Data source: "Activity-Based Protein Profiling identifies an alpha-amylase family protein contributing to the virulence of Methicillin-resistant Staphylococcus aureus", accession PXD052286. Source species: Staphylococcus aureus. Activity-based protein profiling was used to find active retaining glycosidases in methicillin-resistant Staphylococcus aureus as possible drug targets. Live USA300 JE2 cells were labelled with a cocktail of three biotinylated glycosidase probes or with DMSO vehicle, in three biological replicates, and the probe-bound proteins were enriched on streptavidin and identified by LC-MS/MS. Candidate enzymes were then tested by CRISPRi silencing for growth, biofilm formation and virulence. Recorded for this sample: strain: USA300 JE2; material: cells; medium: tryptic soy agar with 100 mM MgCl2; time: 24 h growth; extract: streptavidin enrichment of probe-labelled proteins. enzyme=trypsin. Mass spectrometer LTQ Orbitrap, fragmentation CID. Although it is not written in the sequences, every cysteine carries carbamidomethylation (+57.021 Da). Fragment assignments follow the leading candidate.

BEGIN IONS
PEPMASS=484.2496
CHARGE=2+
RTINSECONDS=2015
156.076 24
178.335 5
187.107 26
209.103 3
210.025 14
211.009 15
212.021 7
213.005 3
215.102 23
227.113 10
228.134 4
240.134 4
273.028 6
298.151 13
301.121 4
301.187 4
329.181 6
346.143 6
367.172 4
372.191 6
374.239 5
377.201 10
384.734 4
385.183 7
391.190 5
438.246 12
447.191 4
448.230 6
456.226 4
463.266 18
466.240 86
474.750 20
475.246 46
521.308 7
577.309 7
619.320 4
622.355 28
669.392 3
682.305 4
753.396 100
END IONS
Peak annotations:
y4: 374.239
y5: 521.308
y6: 622.355
y7: 753.396
y7²⁺: 377.201
b2: 215.102
b3: 346.143
b4: 447.191
a2: 187.107
parent-H2O²⁺: 475.246
internal GGL: 228.134
Ranked matches:
1) DVMTFGGLK	very high, 98%
Molecular formula: C43H70N10O13S
Calculated mass: 966.4845 Da
Error: +0.2 ppm
Explained intensity: 46%
Bonds covered: 4 of 8
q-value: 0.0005
Species: Staphylococcus aureus
Neutral mass: 966.485 Da
Order taken from the database: D1-V2, G6-K9